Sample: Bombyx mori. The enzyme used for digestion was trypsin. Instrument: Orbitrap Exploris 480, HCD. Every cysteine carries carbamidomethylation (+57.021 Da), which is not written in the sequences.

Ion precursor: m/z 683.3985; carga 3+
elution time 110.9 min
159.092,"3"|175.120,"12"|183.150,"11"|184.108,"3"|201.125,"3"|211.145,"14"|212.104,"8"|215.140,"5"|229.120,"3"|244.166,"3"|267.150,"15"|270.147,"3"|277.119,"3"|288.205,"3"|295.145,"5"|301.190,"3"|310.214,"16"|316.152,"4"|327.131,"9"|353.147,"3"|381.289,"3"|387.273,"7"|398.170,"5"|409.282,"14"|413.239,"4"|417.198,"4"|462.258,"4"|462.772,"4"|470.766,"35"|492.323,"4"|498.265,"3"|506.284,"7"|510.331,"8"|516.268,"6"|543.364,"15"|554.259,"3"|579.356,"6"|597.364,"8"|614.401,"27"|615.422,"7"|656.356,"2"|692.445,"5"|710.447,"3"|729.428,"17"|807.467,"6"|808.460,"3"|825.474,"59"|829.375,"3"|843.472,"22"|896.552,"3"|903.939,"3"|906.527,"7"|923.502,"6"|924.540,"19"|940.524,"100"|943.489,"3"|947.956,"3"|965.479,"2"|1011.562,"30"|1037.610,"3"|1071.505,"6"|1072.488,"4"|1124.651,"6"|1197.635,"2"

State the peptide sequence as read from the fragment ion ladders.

The precursor at m/z 683.3985 with charge 3+ has a neutral mass of 2047.174 Da.

y ions read from the C-terminal end; the starting point is water plus a proton (19.018):
y1 175.120: +156.102 = R
y2 288.205: +113.085 = L/I
y3 387.273: +99.068 = V
y ion 543.364: +156.091 = maybe R, or G + V; order not shown
y ion 614.401: +71.037 = A
y ion 729.428: +115.027 = D
y ion 843.472: +114.044 = N
y ion 940.524: +97.052 = P
y ion 1011.562: +71.038 = A
y ion 1124.651: +113.089 = L/I
Intact peptide (MH+) less the final y ion: 923.53 = a gap of unknown composition

b series, reading in from the N-terminus, initial value a proton (1.007):
b2 211.145: +210.138 = maybe L/I + P; order not shown
b3 310.214: +99.069 = V
b4 409.282: +99.068 = V
b5 510.331: +101.049 = T
b6 597.364: +87.033 = S
b7 710.447: +113.083 = L/I
b8 825.474: +115.027 = D
b9 924.540: +99.066 = V

Sequence with mass gaps: <gap 210.138>VVTSLDVLAPNDA<gap 156.091>VLR. Read L as L or I.

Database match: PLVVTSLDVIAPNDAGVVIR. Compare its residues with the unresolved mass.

210.138: PL, 210.137 by calculation
156.091: GV, 156.090 by calculation
Calculated mass 2047.168 Da; observed 2047.174 Da.

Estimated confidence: 99%
Ion assignments: 940.524 [y9]; 825.474 [b8]; 470.766 [y9^2+]; 1011.562 [y10]; 614.401 [y6]; 843.472 [y8]; 924.540 [b9]; 729.428 [y7]; 310.214 [b3]; 543.364 [y5]; 211.145 [b2]; 409.282 [b4]; 175.120 [y1]; 183.150 [a2]; 327.131 [internal-PND]; 510.331 [b5]; 597.364 [b6]; 212.104 [internal-PN]; 506.284 [y10^2+]; 906.527 [b9-18]; 387.273 [y3]; 1124.651 [y11]; 807.467 [b8-18]; 923.502 [y9-17]; 579.356 [b6-18]; 398.170 [internal-APND]; 316.152 [internal-SLD]; 462.258 [y9-17^2+]; 413.239 [y8-18^2+]; 492.323 [b5-18]; 417.198 [internal-TSLD]; 288.205 [y2]; 710.447 [b7]; 381.289 [a4]; 229.120 [internal-LD]; 201.125 [internal-VT]; 896.552 [a9]; 184.108 [internal-PN-28]; 554.259 [internal-PNDAGV]